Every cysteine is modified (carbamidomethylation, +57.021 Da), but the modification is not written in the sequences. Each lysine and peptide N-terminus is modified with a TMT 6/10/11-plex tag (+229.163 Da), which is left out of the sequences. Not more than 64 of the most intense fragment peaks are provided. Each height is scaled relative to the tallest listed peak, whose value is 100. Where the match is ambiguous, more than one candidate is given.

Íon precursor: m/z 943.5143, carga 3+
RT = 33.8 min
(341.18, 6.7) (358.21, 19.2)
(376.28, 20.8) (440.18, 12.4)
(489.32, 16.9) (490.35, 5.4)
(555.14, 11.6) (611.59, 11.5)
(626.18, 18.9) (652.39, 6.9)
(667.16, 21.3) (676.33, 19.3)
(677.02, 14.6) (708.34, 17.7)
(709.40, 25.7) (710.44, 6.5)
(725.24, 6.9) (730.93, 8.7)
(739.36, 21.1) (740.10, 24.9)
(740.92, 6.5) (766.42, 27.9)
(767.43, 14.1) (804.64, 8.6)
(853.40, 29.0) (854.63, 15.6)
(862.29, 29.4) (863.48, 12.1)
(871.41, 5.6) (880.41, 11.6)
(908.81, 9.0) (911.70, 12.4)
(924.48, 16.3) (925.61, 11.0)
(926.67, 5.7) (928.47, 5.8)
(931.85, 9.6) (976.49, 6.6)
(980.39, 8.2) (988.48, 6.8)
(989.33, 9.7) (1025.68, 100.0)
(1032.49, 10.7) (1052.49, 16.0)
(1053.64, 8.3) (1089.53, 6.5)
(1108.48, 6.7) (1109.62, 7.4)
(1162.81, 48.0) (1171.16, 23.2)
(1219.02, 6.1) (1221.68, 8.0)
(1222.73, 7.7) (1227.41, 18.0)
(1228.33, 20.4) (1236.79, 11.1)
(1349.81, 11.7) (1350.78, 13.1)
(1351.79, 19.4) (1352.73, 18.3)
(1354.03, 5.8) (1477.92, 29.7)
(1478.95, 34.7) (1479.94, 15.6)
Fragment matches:
  376.28 y(1) +K
  489.32 y(2) +I
  652.39 y(3) +Y
  709.40 y(4) +G
  766.42 y(5) +G
  853.40 y(6) +S
  924.48 y(7) +A
  1052.49 y(9) +GA
  1351.79 y(12) +PTT
  676.33 y(12)^2
  804.64 y(14)^2 +QQ
  358.21 b(1) +Q
  708.34 b(5)
  980.39 b(8) +TNG
  1108.48 b(9) +Q
  1221.68 b(10) +L
  1349.81 b(11) +Q
  739.36 b(12)^2 +Q
  988.48 b(18)^2
  1032.49 b(19)^2 +S
  1089.53 b(21)^2 +GG
  1227.41 b(23)^2 or y(23)-H2O^2
  490.35 y(2) iso1
  710.44 y(4) iso1
  767.43 y(5) iso1
  925.61 y(7) iso1
  1053.64 y(9) iso1
  1222.73 b(10) iso1
  1352.73 y(12) iso1
Best match: QPGPVTNGQLQQPTTGAASGGYIK (confidence 99%)
Modified residues: only the fixed ones
Matched intensity: 41%
Precursor neutral mass: 2827.521 Da
Order taken from the database: P2-V5, T6-G8, P13-T15, G16-A17

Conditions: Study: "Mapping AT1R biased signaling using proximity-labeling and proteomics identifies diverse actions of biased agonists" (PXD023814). Derived from Homo sapiens. Sample details: material: cells (streptavidin-enriched proximity-labeled proteins); genotype: doxycycline-inducible AT1R-APEX overexpression; extract: biotin-streptavidin enrichment; method: TMT multiplexed labeling, Orbitrap. The proteins were cleaved with trypsin. Ions fragmented via CID. Fragment m/z values are accurate only to about 0.5.